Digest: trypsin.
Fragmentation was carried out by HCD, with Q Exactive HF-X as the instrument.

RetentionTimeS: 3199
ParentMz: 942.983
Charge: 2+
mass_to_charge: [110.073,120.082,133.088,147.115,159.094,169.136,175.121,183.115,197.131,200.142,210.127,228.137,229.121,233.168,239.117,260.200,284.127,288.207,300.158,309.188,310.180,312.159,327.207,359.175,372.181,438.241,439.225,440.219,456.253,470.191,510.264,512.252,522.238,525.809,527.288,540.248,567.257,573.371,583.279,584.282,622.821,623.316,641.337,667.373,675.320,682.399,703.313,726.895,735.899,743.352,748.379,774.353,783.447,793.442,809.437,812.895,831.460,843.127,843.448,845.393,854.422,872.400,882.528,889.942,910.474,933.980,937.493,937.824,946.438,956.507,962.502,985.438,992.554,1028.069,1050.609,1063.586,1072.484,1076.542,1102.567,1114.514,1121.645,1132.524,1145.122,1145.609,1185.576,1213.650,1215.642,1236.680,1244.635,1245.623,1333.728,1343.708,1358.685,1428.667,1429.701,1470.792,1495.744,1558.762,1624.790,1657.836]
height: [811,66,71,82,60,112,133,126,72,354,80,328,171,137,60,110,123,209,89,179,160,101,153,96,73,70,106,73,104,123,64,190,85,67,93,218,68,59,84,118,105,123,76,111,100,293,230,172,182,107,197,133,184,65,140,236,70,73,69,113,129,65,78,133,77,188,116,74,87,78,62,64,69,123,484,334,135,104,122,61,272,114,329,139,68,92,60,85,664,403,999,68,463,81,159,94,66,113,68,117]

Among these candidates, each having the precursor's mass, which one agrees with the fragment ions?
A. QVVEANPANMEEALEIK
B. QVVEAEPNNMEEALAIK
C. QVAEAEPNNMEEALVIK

A, sequence QVVEANPANMEEALEIK. The matched b and y ions number 16 for A, 10 for B and 4 for C.

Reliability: 0.99
Interpreted peaks: 147.115: y1 | 200.142: a2 | 210.127: b2-H2O | 228.137: b2 | 260.200: y2 | 300.158: int. VEA | 310.180: b3-NH3 | 327.207: b3 | 438.241: b4-H2O | 439.225: b4-NH3 | 456.253: b4 | 510.264: b5-NH3 | 527.288: b5 | 573.371: y5 | 622.821: y11++ | 623.316: b6-H2O | 641.337: b6 | 831.460: y7 | 933.980: prec-H2O++ | 962.502: y8 | 1076.542: y9 | 1244.635: y11 | 1358.685: y12 | 1558.762: y14 | 1657.836: y15
Probably co-isolated: VSDTHYAATWLLHPDAPAVTPPAEIR/3 at m/z 943.50, with 175.121: y1 | 288.207: y2 | 540.248: b5 | 682.399: y6 | 703.313: b6 | 774.353: b7 | 783.447: y7 | 845.393: b8 | 946.438: b9 | 1050.609: y10 | 1121.645: y11 | 1132.524: b10 | 1236.680: y12 | 1333.728: y13 | 1470.792: y14